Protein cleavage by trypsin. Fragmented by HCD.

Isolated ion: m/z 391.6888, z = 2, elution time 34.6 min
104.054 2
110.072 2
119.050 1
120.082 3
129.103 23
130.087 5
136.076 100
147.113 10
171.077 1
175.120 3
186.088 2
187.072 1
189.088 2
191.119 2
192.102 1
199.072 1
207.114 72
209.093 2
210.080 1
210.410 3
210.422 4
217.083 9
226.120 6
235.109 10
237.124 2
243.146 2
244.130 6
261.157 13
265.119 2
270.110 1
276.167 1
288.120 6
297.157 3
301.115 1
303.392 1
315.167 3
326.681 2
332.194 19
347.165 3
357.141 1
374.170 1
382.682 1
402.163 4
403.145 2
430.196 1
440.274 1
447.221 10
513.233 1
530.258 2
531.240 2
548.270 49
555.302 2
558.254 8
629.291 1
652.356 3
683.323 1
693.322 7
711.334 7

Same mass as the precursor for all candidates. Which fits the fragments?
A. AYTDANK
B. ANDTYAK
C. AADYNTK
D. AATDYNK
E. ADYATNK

Choice A, AYTDANK.

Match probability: 0.99
Fragment assignments:
136.076  imm. Y
207.114  a2
548.270  y5
129.103  y1-H2O
332.194  y3
261.157  y2
447.221  y4
235.109  b2
147.113  y1
217.083  internal TD
711.334  y6
693.322  y6-H2O
244.130  y2-NH3
288.120  internal TDA
130.087  y1-NH3
402.163  internal TDAN
315.167  y3-NH3
347.165  y6-H2O 2+
530.258  y5-H2O
531.240  y5-NH3
237.124  internal YT-CO
243.146  y2-H2O
189.088  internal TD-CO
186.088  internal AN
265.119  internal YT
382.682  precursor-H2O 2+
187.072  internal DA
270.110  internal TDA-H2O
430.196  y4-NH3
301.115  internal DAN
199.072  internal TD-H2O